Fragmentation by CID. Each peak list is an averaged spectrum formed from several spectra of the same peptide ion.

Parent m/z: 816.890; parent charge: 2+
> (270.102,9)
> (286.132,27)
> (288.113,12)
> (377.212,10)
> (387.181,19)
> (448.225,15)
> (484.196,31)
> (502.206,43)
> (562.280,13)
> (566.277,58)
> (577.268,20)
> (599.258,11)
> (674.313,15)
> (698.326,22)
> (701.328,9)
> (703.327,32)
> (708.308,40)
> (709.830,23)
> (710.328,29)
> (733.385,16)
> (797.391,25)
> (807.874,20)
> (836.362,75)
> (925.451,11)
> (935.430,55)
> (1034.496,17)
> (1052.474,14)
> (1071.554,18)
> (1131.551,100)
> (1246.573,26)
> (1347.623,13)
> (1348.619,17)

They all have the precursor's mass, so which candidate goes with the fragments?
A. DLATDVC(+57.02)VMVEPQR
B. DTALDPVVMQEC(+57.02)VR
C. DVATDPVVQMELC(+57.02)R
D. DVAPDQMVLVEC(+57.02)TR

Choice C, DVATDPVVQMELC(+57.02)R.

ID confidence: 99%
Fragment ions: 270.102 = internal ATD-H2O, 286.132 = b(3), 288.113 = internal ATD, 387.181 = b(4), 448.225 = y(3), 484.196 = b(5)-H2O, 502.206 = b(5), 566.277 = y(9)(2+), 577.268 = y(4), 599.258 = b(6), 674.313 = y(11)(2+), 698.326 = b(7), 708.308 = y(5), 709.830 = y(12)(2+), 710.328 = y(12)(2+) isotope, 797.391 = b(8), 807.874 = precursor-H2O(2+), 836.362 = y(6), 925.451 = b(9), 935.430 = y(7), 1034.496 = y(8), 1131.551 = y(9), 1246.573 = y(10), 1347.623 = y(11), 1348.619 = y(11) isotope